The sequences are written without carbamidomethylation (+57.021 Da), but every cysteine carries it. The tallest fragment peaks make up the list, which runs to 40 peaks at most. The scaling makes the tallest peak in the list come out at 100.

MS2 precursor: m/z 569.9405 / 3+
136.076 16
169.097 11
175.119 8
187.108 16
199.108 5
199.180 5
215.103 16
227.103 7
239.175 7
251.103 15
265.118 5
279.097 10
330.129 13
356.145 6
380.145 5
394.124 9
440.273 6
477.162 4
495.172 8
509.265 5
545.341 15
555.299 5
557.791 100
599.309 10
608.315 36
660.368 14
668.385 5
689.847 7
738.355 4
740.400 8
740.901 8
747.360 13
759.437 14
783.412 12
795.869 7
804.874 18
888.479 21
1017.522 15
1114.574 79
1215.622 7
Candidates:
1) VDDYTPEEVDKIER - confident, 99%
Modified residues: none
Calculated mass: 1706.7999 Da
Mass error: -0.1 ppm
Share of listed intensity explained: 88%
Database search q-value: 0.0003
Precursor neutral mass: 1706.800 Da
Order not shown by the fragments: K11-E13
Fragment ions: 136.076 -> Imm-Y | 175.119 -> y1 | 187.108 -> a2 | 199.108 -> internal-TP | 215.103 -> b2 | 227.103 -> internal-PE | 251.103 -> internal-DY-CO | 265.118 -> internal-YT | 279.097 -> internal-DY | 330.129 -> b3 | 356.145 -> internal-PEE | 380.145 -> internal-DYT | 394.124 -> internal-DDY | 495.172 -> internal-DDYT | 509.265 -> y8++ | 545.341 -> y4 | 557.791 -> y9++ | 599.309 -> y10-H2O++ | 608.315 -> y10++ | 660.368 -> y5 | 689.847 -> y11++ | 738.355 -> y12-H2O++ | 747.360 -> y12++ | 759.437 -> y6 | 795.869 -> y13-H2O++ | 804.874 -> y13++ | 888.479 -> y7 | 1017.522 -> y8 | 1114.574 -> y9 | 1215.622 -> y10

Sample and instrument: The sample under study is from Saccharomyces cerevisiae. The sample: material: recombinant full-length Sgo1 with condensin holo-complex; treatment: BS3 crosslinking; extract: gel band, GluC then trypsin digest. Proteolysis was carried out with trypsin. Data acquired on Orbitrap Fusion Lumos.